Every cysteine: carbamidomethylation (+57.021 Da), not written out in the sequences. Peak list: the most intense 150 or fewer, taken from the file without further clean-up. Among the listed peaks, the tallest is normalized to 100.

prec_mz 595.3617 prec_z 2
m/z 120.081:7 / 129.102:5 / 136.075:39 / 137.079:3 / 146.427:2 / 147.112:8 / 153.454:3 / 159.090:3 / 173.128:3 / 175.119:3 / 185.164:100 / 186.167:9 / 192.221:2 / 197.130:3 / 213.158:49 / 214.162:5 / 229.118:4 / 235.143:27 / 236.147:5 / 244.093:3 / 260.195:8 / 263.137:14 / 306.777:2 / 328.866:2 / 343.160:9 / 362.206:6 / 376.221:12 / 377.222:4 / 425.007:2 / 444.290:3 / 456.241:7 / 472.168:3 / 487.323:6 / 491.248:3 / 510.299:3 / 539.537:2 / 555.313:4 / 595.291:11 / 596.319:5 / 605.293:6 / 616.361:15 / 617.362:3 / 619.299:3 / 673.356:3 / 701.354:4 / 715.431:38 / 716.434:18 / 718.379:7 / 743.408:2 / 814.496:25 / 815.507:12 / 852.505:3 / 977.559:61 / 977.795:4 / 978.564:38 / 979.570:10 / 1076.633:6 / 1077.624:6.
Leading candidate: IVYVVENILK (99%)
Modified residues: none; Formula: C57H96N12O15; Monoisotopic mass: 1188.7118 Da; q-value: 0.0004; Species: Caenorhabditis elegans; Measured neutral mass: 1188.709 Da
Fragment annotation: y1 +K (147.11); y2 +L (260.20); y4 +NI (487.32); y5 +E (616.36); y6 +V (715.43); y7 +V (814.50); y8 +Y (977.56); y9 +V (1076.63); b2 +IV (213.16); b3 +Y (376.22); y1-H2O (129.10); a2 (185.16); VE internal (229.12); VY-CO internal (235.14); EN internal (244.09); VY internal (263.14); VEN internal (343.16); VYV internal (362.21); VENI internal (456.24); YVVE internal (491.25); immonium Y (136.08); immonium Y 13C (137.08); a2 13C (186.17); b2 13C (214.16); VY-CO internal 13C (236.15); b3 13C (377.22); y5 13C (617.36); y6 13C (716.43); y8 13C (978.56); y8 13C2 (979.57)

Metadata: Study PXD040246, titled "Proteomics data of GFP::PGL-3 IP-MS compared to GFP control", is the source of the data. The sample comes from Caenorhabditis elegans. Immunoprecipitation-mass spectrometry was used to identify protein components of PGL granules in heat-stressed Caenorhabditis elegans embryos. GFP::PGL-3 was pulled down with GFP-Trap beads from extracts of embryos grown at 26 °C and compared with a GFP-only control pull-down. Experimental condition: material: embryos; treatment: heat stress (26 °C); extract: GFP-Trap immunoprecipitation. Cleaved with trypsin. The instrument in this experiment was Orbitrap Exploris 480; ions were fragmented by HCD.